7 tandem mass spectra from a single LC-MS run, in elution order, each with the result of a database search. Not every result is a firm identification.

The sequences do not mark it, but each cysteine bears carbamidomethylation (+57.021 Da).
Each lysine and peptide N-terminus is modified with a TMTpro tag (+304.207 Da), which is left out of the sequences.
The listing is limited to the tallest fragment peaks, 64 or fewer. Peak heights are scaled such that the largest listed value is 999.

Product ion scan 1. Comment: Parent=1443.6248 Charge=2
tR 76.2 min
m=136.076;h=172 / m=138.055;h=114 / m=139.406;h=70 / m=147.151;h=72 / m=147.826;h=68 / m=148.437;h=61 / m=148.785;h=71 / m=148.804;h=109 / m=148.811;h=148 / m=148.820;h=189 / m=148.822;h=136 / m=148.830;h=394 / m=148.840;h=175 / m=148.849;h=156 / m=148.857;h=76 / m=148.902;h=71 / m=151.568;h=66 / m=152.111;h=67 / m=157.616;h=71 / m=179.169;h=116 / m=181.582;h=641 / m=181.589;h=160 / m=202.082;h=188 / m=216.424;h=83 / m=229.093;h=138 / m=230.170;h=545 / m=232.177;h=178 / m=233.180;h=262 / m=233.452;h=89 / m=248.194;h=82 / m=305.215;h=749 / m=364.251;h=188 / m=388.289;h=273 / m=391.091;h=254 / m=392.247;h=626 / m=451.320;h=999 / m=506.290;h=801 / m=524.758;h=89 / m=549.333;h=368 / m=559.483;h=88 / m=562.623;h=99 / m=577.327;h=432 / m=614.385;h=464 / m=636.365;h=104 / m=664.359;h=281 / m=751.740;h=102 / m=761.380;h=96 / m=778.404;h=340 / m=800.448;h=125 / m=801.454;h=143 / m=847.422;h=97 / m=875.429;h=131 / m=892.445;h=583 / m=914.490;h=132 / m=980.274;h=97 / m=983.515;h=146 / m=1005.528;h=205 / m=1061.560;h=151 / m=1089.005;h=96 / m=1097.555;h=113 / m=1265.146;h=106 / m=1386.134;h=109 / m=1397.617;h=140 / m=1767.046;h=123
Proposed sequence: SNASNNICDDMYNS(ph)NGEYK via the M+2 peak
Est. probability: 0.98
Mods: phosphorylation on S14 | Elemental formula: C103[13C]14H181N28[15N]4O46PS2 | Calculated monoisotopic mass: 2883.2338 Da | Bond coverage: 11 of 18 | Measured neutral mass: 2885.235 Da (M+2 peak)
Peak identities:
ion	m/z
imm Y	136.076
internal SN	202.082
internal NN	229.093
intact tag	305.215
a1	364.251
internal CDD	391.091
b1	392.247
y1	451.320
b2	506.290
a3	549.333
b3	577.327
y2	614.385
a4	636.365
b4	664.359
b5-NH3	761.380
b5	778.404
y4	800.448
y4 13C	801.454
b6	892.445
y5	914.490
y6-H3PO4	983.515
b7	1005.528
y7-H3PO4	1097.555

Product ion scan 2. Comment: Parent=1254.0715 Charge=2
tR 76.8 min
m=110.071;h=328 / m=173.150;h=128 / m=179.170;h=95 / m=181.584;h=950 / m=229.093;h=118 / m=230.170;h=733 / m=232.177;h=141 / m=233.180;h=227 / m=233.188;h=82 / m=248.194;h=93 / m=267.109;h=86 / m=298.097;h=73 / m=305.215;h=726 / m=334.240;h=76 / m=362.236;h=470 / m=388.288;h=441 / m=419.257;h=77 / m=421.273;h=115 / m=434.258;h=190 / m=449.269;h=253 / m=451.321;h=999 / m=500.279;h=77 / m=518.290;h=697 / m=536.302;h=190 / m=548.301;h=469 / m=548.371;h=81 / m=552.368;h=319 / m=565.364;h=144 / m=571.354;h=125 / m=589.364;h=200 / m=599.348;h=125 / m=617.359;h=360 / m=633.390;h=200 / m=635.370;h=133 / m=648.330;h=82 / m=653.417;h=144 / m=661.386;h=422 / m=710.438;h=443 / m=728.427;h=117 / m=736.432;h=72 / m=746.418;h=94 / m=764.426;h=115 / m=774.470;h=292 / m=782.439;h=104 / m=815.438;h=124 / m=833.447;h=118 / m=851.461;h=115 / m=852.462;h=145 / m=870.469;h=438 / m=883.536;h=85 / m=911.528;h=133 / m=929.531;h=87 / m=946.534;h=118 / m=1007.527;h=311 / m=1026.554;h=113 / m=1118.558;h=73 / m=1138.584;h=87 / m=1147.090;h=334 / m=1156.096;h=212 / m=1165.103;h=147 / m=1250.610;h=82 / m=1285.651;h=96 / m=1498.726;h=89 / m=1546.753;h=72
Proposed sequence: GSS(ph)VFS(ph)INNEHCGTTK via the M+1 peak
Est. probability: 0.98
Mods: phosphorylation on S3 and phosphorylation on S6 | Elemental formula: C87[13C]14H164N24[15N]4O39P2S | Calculated monoisotopic mass: 2505.1258 Da | Bond coverage: 9 of 15 | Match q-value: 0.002 | Measured neutral mass: 2506.128 Da (M+1 peak)
Peak identities:
ion	m/z
imm H	110.071
intact tag	305.215
a1	334.240
b1	362.236
a2	421.273
b2	449.269
y1	451.321
b3-H3PO4	518.290
y2	552.368
b4-H3PO4	617.359
y3	653.417
y4	710.438
b5-H3PO4	764.426
y5-H2O	852.462
y5	870.469
y6	1007.527
y7-H2O	1118.558
y8	1250.610
y11-H3PO4	1546.753

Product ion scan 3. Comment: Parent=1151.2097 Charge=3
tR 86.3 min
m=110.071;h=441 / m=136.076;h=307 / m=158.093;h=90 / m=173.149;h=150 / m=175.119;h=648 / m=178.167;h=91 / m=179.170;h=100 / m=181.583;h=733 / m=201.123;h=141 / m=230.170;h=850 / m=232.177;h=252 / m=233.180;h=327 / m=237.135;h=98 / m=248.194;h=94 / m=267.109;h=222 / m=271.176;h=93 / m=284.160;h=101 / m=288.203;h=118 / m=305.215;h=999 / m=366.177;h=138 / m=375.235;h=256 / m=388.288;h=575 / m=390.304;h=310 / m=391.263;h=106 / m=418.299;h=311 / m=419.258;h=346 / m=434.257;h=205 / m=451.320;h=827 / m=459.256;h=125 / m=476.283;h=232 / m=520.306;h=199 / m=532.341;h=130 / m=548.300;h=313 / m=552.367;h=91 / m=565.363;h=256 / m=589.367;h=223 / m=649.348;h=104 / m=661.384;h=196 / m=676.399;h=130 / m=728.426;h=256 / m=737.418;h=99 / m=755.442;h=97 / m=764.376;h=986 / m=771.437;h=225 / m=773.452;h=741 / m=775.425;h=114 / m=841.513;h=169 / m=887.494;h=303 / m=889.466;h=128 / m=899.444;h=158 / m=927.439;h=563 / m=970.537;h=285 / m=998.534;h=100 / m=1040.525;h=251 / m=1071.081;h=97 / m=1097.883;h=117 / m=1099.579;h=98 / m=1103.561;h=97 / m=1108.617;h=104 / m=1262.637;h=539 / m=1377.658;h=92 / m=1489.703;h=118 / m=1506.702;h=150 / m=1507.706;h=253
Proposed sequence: INENNTS(ph)DIESDNGEVEVHEIYNK via the M+1 peak
Est. probability: 0.35
Other possibilities: INENNT(ph)SDIESDNGEVEVHEIYNK via the M+1 peak (prob. 0.25); INENNTS(ph)DIESDN(deam)GEVEVHEIYNK (prob. 0.25); something else (prob. 0.15)
Measured neutral mass: 3450.607 Da (M+1 peak)
Peak identities, assuming the first:
ion	m/z
imm H	110.071
imm Y	136.076
intact tag	305.215
internal EVH	366.177
a1	390.304
b1	418.299
y1	451.320
b2	532.341
y2	565.363
b3	661.384
y3	728.426
b4	775.425
y4	841.513
b5	889.466

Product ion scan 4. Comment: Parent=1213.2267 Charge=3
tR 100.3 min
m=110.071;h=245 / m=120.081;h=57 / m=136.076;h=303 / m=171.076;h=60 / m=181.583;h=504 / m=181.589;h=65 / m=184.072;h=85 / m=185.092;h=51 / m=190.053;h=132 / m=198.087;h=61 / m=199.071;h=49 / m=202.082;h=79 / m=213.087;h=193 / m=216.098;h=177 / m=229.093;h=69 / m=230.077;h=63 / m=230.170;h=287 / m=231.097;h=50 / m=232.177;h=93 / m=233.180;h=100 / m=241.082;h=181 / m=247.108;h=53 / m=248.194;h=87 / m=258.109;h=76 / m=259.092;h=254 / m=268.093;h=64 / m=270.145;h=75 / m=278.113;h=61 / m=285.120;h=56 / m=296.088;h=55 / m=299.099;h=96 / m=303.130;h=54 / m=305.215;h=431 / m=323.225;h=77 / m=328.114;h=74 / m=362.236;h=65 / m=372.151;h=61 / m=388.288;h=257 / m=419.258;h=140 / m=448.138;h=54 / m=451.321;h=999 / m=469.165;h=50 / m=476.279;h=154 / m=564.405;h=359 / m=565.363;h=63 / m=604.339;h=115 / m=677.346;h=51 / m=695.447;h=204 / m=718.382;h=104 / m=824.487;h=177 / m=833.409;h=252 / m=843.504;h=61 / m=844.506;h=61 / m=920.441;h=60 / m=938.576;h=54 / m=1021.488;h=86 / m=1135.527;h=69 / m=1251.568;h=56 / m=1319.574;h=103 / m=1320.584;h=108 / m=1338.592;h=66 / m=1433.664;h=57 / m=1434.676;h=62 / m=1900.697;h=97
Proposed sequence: GNQNDSTNDS(ph)IYNTSSNNSSNTLEMLK via the M+1 peak
Est. probability: 0.30
Other possibilities: GNQNDSTNDSIYNTSSNNS(ph)SNTLEMLK via the M+1 peak (prob. 0.10); GNQNDSTNDSIYNTSSNNSS(ph)NTLEMLK via the M+1 peak (prob. 0.10); GNQNDSTNDSIYNTS(ph)SNNSSNTLEMLK via the M+1 peak (prob. 0.10); something else (prob. 0.40)
Measured neutral mass: 3636.658 Da (M+1 peak)
Peak identities, assuming the first:
ion	m/z
imm Y	136.076
internal STN-H2O	285.120
internal STN	303.130
intact tag	305.215
b1	362.236
y1	451.321
b2	476.279
y2	564.405
b3	604.339
y3	695.447
b4	718.382
y4	824.487
b5	833.409
b6	920.441
b7	1021.488
b8	1135.527
y19(2+)	1251.568
b10-H3PO4	1319.574
b10-H3PO4 13C	1320.584

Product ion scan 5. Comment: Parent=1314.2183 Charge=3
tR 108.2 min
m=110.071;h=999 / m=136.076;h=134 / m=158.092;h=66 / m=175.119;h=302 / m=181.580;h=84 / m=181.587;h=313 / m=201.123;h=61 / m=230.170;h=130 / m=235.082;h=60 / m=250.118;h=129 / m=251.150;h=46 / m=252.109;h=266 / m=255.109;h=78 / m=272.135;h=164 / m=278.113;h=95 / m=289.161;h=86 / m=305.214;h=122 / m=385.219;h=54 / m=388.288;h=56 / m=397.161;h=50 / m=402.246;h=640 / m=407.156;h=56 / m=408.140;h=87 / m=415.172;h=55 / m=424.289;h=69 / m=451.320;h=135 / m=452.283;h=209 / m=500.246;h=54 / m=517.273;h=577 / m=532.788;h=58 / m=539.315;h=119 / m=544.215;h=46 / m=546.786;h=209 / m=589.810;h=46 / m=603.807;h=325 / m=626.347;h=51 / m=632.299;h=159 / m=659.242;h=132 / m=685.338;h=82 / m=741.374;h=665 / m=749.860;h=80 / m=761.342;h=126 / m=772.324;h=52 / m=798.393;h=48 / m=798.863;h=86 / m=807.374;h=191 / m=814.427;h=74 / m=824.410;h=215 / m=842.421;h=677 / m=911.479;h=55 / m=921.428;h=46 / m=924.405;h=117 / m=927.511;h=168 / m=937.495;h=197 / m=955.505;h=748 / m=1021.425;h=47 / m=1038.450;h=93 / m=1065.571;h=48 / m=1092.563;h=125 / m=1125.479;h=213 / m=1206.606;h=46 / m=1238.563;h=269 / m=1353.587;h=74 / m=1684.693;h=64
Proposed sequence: FSSDTLHNYEDIDSTES(ph)TCDLSNYEDDLNR via the M+1 peak
Est. probability: 0.35
Other possibilities: FSSDTLHNYEDIDS(ph)TESTCDLSNYEDDLNR via the M+1 peak (prob. 0.30); FSSDTLHNYEDIDSTEST(ph)CDLSNYEDDLNR via the M+1 peak (prob. 0.15); FSSDTLHNYEDIDST(ph)ESTCDLSNYEDDLNR via the M+1 peak (prob. 0.15)
Measured neutral mass: 3939.633 Da (M+1 peak)
Peak identities, assuming the first:
ion	m/z
imm H	110.071
imm Y	136.076
y1-NH3	158.092
y1	175.119
internal LS	201.123
internal NY-CO	250.118
internal LH	251.150
internal HN	252.109
y2-NH3	272.135
internal NY	278.113
y2	289.161
intact tag	305.214
y3-NH3	385.219
y3	402.246
internal NYE	407.156
internal YED	408.140
internal HNY	415.172
a1	424.289
b1	452.283
y4-NH3	500.246
y4	517.273
b2	539.315
internal HNYE	544.215
b7(2+)	546.786
b8(2+)	603.807
b3	626.347
y5	632.299
b9(2+)	685.338
b4	741.374
b10(2+)	749.860
y6	761.342
b11-NH3(2+)	798.863
b11(2+)	807.374
a5	814.427
b5-H2O	824.410
b5	842.421
b13(2+)	921.428
y7	924.405
a6	927.511
b6-H2O	937.495
b6	955.505
y8-NH3	1021.425
y8	1038.450
b7	1092.563
y9	1125.479
b8	1206.606
y10	1238.563
y11	1353.587

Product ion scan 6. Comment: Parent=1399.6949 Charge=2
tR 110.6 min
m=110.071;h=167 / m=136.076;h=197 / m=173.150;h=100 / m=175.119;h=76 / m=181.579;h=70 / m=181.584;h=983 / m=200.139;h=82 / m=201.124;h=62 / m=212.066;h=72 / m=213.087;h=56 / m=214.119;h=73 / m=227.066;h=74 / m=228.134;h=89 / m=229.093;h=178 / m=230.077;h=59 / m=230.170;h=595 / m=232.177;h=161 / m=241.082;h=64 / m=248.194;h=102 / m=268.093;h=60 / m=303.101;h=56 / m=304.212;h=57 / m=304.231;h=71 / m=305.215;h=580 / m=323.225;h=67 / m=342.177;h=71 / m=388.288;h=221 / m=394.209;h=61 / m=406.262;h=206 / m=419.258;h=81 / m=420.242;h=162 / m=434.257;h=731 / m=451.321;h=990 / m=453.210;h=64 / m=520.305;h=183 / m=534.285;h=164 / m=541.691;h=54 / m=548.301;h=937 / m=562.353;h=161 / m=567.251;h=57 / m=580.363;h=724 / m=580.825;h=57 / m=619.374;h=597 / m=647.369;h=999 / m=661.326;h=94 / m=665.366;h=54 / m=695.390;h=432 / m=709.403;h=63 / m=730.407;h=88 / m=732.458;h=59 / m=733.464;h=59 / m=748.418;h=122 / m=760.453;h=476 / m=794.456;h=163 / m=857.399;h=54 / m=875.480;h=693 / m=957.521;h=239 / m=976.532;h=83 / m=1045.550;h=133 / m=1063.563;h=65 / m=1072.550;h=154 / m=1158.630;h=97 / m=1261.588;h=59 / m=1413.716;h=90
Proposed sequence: ENVIDTS(ph)LQNNIDYVDEK via the M+1 peak
Est. probability: 0.95
Mods: phosphorylation on S7 | Elemental formula: C105[13C]14H192N25[15N]4O45P | Calculated monoisotopic mass: 2796.3716 Da | Bond coverage: 13 of 17 | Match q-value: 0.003 | Measured neutral mass: 2797.375 Da (M+1 peak)
Peak identities:
ion	m/z
imm Y	136.076
internal NI-CO	200.139
internal NV	214.119
internal NI	228.134
internal NN	229.093
intact tag	305.215
internal NNI	342.177
a1	406.262
b1	434.257
y1	451.321
a2	520.305
b2	548.301
y2-H2O	562.353
y2	580.363
a3	619.374
b3	647.369
y3	695.390
a4	732.458
a4 13C	733.464
b4	760.453
y4	794.456
b5	875.480
y5	957.521
b6	976.532
b7-H3PO4	1045.550
y6	1072.550
b8-H3PO4	1158.630
y9	1413.716

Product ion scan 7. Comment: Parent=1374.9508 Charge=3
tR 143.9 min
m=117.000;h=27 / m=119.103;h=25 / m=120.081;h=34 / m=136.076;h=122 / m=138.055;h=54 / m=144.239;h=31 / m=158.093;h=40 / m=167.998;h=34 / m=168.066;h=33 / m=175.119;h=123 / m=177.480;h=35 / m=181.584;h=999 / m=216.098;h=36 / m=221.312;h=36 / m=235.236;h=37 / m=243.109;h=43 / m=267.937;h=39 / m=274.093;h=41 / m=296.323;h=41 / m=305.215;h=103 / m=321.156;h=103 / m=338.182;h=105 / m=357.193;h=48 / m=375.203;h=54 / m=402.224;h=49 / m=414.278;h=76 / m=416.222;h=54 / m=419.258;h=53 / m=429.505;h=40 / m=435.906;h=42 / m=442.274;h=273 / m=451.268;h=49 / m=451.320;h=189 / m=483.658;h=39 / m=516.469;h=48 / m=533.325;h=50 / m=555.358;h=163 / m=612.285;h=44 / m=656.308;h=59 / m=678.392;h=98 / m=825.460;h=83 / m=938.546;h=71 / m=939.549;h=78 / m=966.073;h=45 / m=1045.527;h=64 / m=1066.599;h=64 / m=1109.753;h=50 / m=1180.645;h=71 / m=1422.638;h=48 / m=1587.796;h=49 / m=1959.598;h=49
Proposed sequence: HIM(ox)EYDNSENTIDDLS(ph)EEENYNQLFNLLYR via the M+1 peak
Est. probability: 0.35
Other possibilities: HIM(ox)EYDNS(ph)ENTIDDLSEEENYNQLFNLLYR via the M+1 peak (prob. 0.20); HIM(ox)EYDNSENT(ph)IDDLSEEENYNQLFNLLYR via the M+1 peak (prob. 0.15); HIM(ox)EYDNSENTIDDLSEEENY(ph)NQLFNLLYR via the M+1 peak (prob. 0.10); something else (prob. 0.20)
Measured neutral mass: 4121.831 Da (M+1 peak)
Peak identities, assuming the first:
ion	m/z
imm F	120.081
imm Y	136.076
y1-NH3	158.093
y1	175.119
intact tag	305.215
y2-NH3	321.156
y2	338.182
internal LFN	375.203
a1	414.278
b4(2+)	416.222
b1	442.274
y3	451.268
b2	555.358
b7(2+)	612.285
y5	678.392
y6	825.460
y7	938.546
y7 13C	939.549
b6-CH4SO	1045.527
y8	1066.599
y9	1180.645

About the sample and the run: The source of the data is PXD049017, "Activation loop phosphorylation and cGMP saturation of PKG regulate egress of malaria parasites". The sample under study is from Plasmodium falciparum 3D7. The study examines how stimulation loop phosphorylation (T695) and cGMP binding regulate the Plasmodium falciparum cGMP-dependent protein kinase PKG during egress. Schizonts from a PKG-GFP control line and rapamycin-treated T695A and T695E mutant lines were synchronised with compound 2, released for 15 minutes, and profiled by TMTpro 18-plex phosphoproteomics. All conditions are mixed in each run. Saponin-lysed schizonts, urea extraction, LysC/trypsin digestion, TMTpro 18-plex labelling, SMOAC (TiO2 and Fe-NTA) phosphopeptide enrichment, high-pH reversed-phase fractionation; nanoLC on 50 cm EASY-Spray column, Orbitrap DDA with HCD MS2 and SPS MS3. The enzyme used for digestion was trypsin. MS/MS on Orbitrap Eclipse, fragmentation by HCD.